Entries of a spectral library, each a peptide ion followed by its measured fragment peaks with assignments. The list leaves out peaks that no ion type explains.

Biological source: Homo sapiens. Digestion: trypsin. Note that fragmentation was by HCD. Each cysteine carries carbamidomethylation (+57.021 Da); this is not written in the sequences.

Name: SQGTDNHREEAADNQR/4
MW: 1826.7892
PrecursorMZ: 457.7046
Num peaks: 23
110.07 24 imm(H)
175.12 65 y1
216.10 45 b2
286.15 18 y2-NH3
303.18 29 y2
400.19 22 y3-NH3
417.22 100 y3
447.21 26 y11+++
515.22 19 y4-NH3
519.23 23 y13+++
532.25 99 y4
538.24 47 y14+++
544.76 48 y9++
586.26 18 y5-NH3
603.29 63 y5
613.29 64 y10++
661.80 18 y11-NH3++
670.31 63 y11++
674.32 44 y6
719.31 23 y12-NH3++
727.82 91 y12++
803.37 18 y7
932.41 24 y8
Confidence: very strong, 99%

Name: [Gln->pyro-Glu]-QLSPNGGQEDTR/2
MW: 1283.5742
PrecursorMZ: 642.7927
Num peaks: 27
175.12 3 y1
184.11 2 int(PN-CO)
212.10 12 int(PN)
225.12 2 b2
269.12 2 int(PNG)
276.17 24 y2
299.13 2 int(SPN)
312.15 5 b3
391.19 9 y3
454.20 2 int(PNGGQ)
478.22 8 y9-H2O++
478.71 32 y9-NH3++
487.22 100 y9++
520.24 11 y4
522.22 9 y10-NH3++
523.25 3 b5
530.74 25 y10++
580.27 7 b6
633.79 9 parent-H2O++
637.29 2 b7
648.29 6 y5
705.31 12 y6
762.34 26 y7
859.35 2 y8-NH3
876.38 8 y8
956.41 4 y9-NH3
973.43 8 y9
Confidence: very strong, 99%